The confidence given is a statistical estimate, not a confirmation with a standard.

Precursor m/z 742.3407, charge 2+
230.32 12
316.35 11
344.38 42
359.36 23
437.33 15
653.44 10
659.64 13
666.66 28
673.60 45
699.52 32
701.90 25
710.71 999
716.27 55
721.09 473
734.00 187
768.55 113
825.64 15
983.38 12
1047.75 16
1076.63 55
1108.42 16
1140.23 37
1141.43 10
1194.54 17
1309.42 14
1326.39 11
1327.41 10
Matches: {"(+229.16)-NPAM(+15.99)MQEMMR": "fairly high, 85%", "(+229.16)-NPAMM(+15.99)QEMMR": "very low, 5%"}
Modified residues: a TMT 6/10/11-plex tag on the N-terminus and oxidation on M4
Calculated mass: 1482.6654 Da
Explained intensity: 3%
Backbone bonds with an ion: 2 of 9
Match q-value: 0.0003
Precursor neutral mass: 1482.667 Da
Identified fragments under the best match: 316.35 (a1), 344.38 (b1), 437.33 (y3)

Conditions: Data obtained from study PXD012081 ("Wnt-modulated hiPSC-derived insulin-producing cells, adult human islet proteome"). The sample was taken from Homo sapiens. Recorded for this sample: run type: fraction series; material: hiPSC-derived pancreatic endocrine cells and adult pancreatic islets (mixed in TMT pool); extract: basic pH reversed-phase peptide fraction. enzyme=trypsin. The spectra come from Orbitrap Fusion, and fragmentation was by CID. Low-resolution MS/MS; allow 0.5 m/z on fragment masses.